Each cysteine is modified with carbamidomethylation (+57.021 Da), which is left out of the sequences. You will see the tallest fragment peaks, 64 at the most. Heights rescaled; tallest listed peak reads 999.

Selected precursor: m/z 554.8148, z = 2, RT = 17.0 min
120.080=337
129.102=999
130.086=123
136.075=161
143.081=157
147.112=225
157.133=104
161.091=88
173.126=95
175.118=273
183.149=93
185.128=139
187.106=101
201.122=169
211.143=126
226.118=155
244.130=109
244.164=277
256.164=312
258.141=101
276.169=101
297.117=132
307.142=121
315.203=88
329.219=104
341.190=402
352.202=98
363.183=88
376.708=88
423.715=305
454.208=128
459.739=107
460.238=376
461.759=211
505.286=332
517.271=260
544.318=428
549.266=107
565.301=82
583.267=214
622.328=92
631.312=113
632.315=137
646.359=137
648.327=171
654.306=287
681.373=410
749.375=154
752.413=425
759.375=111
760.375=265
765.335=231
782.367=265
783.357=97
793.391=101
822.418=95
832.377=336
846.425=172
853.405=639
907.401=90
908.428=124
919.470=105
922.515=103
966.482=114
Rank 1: VSGLAHGVVNR 99%
Explained intensity: 27%; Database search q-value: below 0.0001; From protein: UBR-type domain-containing protein (ubr-4, A0A0S4XR36); Position in protein: 4026-4036; Taxon: Caenorhabditis elegans; Measured neutral mass: 1107.615 Da
Assignments:
y(1)+	175.118
y(5)+	544.318
y(6)+	681.373
y(6)++	341.190
y(7)+	752.413
y(7)++	376.708
y(9)+	922.515
y(9)++	461.759
b(2)+	187.106
b(3)+	244.130
b(6)+	565.301
b(7)+	622.328
b(3)-H2O+	226.118
b(8)-H2O++	352.202
GVV internal	256.164
SGL internal	258.141

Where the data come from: Taxonomy: Caenorhabditis elegans. Sample details: material: embryos; treatment: heat stress (26 °C); extract: GFP-Trap immunoprecipitation. Enzymatic digestion was performed using trypsin. Setup: Orbitrap Exploris 480, HCD.